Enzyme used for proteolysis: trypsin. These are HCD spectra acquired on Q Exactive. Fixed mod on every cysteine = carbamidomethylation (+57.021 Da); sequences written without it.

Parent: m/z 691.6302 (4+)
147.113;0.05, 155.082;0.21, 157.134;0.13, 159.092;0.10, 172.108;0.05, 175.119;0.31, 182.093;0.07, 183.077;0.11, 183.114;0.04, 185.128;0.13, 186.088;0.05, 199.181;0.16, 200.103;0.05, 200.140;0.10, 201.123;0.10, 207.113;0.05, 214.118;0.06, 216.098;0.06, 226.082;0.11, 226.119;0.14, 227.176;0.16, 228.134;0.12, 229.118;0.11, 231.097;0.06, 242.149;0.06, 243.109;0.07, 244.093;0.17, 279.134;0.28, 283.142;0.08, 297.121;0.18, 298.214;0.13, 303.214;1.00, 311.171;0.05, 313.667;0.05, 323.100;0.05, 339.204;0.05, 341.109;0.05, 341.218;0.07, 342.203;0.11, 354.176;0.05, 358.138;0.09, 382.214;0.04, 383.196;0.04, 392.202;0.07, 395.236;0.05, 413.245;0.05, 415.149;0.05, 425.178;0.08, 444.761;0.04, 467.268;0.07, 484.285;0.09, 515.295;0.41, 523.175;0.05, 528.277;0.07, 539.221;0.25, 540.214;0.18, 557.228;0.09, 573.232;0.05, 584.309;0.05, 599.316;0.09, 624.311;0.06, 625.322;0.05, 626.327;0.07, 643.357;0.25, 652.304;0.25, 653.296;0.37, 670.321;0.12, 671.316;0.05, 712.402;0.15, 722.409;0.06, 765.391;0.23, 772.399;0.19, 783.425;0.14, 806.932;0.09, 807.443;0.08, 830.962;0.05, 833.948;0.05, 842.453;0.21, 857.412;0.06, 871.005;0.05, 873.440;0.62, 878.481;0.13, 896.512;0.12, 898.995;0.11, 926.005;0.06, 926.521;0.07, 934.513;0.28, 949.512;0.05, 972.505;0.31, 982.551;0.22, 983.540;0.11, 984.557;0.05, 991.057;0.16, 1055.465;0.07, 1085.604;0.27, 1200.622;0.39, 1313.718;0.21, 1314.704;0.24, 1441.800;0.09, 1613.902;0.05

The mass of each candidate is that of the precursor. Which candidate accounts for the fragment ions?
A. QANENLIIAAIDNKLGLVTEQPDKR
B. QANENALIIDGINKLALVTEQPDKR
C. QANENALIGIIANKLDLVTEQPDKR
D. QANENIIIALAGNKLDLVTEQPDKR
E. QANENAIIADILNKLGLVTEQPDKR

QANENIIIALAGNKLDLVTEQPDKR, listed as D.

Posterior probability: 99%
Identified fragments: 303.214 (y2); 873.440 (y7); 515.295 (y4); 1200.622 (y10); 653.296 (b6-NH3); 972.505 (y8); 175.119 (y1); 934.513 (y17²⁺); 1085.604 (y9); 643.357 (y5); 652.304 (b6-H2O); 539.221 (b5-H2O); 765.391 (b7-H2O); 982.551 (y18-NH3²⁺); 842.453 (y15²⁺); 1313.718 (y11); 772.399 (y6); 540.214 (b5-NH3); 297.121 (b3-NH3); 244.093 (internal NE); 991.057 (y18²⁺); 227.176 (internal II); 199.181 (internal II-CO); 712.402 (y12-H2O²⁺); 226.119 (internal QP); 298.214 (internal IIA); 157.134 (internal IA-CO); 878.481 (b8-H2O); 185.128 (internal IA); 670.321 (b6); 896.512 (b17²⁺); 228.134 (internal NI); 183.077 (b2-NH3); 229.118 (internal LD); 898.995 (y16²⁺); 342.203 (internal LDL); 226.082 (internal NE-H2O); 201.123 (internal VT); 200.140 (internal NI-CO); 557.228 (b5); 358.138 (internal NEN); 806.932 (y14²⁺); 1441.800 (y12); 425.178 (b4-H2O); 626.327 (y5-NH3); 341.218 (internal NII); 182.093 (b2-H2O); 243.109 (internal AGN); 216.098 (internal NE-CO); 242.149 (internal LAG); 926.005 (y17-NH3²⁺); 231.097 (internal TE); 833.948 (y15-NH3²⁺); 200.103 (b2); 949.512 (b9-H2O); 172.108 (a2); 313.667 (y5-NH3²⁺); 830.962 (b16-H2O²⁺); 186.088 (internal AN); 183.114 (internal VT-H2O)